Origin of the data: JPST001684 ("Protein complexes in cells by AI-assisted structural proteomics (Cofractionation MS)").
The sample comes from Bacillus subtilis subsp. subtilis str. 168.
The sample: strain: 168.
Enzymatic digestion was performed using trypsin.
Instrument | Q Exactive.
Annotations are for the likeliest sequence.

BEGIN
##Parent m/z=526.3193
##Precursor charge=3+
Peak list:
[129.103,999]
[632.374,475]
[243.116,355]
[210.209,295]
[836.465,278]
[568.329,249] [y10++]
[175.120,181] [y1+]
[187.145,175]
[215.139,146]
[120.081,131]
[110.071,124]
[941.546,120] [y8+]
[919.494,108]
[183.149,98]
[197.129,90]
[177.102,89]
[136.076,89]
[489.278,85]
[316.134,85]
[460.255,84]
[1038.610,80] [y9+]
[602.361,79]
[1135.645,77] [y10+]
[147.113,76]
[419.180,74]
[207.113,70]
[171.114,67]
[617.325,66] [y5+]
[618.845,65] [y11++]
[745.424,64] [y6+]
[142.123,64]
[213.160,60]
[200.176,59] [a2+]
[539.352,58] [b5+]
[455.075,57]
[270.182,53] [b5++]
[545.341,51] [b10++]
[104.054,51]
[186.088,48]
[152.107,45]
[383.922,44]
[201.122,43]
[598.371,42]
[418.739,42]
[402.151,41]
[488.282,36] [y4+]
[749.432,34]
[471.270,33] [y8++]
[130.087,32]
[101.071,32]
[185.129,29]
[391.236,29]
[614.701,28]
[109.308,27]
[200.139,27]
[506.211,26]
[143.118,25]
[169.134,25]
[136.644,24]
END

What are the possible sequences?
KVLTPPPVKEEALR (high, 99%)